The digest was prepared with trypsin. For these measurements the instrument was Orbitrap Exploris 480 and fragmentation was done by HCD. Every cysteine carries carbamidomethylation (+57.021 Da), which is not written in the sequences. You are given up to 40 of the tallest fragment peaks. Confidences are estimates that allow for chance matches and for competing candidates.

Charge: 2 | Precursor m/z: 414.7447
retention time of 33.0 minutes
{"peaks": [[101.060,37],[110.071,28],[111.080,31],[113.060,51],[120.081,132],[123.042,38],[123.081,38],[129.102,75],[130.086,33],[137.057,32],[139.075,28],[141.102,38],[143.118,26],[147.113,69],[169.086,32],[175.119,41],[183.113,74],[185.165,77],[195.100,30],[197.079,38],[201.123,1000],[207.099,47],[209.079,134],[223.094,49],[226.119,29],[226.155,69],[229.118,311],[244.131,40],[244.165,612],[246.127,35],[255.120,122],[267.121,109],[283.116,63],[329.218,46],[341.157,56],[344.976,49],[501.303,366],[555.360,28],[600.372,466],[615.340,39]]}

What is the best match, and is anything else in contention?
DLVSGLPK - 90%

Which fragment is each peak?
201.12: a2
244.17: y2
600.37: y6
501.30: y5
229.12: b2
129.10: y1-H2O
147.11: y1
226.16: y2-H2O
244.13: internal-VSG
130.09: y1-NH3
226.12: internal-VSG-H2O